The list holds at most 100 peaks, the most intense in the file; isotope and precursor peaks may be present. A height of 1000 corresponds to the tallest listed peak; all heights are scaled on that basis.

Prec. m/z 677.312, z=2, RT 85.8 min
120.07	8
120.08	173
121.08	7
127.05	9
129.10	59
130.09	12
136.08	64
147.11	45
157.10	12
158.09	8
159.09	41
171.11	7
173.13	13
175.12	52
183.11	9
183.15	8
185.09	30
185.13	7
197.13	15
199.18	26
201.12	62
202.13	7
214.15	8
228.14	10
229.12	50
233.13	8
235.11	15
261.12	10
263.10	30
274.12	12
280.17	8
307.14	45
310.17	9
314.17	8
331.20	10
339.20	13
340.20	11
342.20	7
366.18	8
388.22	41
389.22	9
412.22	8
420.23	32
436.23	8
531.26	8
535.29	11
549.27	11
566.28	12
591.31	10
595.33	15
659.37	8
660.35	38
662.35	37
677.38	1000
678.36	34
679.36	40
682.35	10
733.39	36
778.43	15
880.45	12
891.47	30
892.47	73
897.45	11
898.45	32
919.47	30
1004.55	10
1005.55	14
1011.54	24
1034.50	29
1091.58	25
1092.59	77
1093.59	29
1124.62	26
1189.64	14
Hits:
1. GDFDWALELC[Carbamidomethyl]K [near certain]
Cleavages seen: 8 of 10; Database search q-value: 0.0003; From protein: Pentacotripeptide-repeat region of PRORP domain-containing protein (LOC101250372, A0A3Q7FF92); Observed mass: 1352.609 Da
Annotated peaks: 120.08 Imm-F, 121.08 Imm-F iso1, 129.10 y(1)-H2O, 130.09 y(1)-NH3, 147.11 y(1), 159.09 Imm-W, 307.14 y(2), 314.17 internal ALE, 420.23 y(3), 531.26 y(4)-H2O, 549.27 y(4), 662.35 y(5), 733.39 y(6), 919.47 y(7), 1034.50 y(8)
Probably co-isolated: EVLLNTFFGPSK, 2+, precursor 676.36. Ions: 229.12 b(2), 331.20 y(3), 342.20 b(3), 388.22 y(4), 535.29 y(5)

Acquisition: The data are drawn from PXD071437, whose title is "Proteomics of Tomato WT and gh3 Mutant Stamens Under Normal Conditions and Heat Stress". Taxon: Solanum lycopersicum. Sample conditions: strain: Micro-Tom; material: stamens from 10 mm floral buds. The peptides result from digestion with trypsin. Spectra from Q Exactive.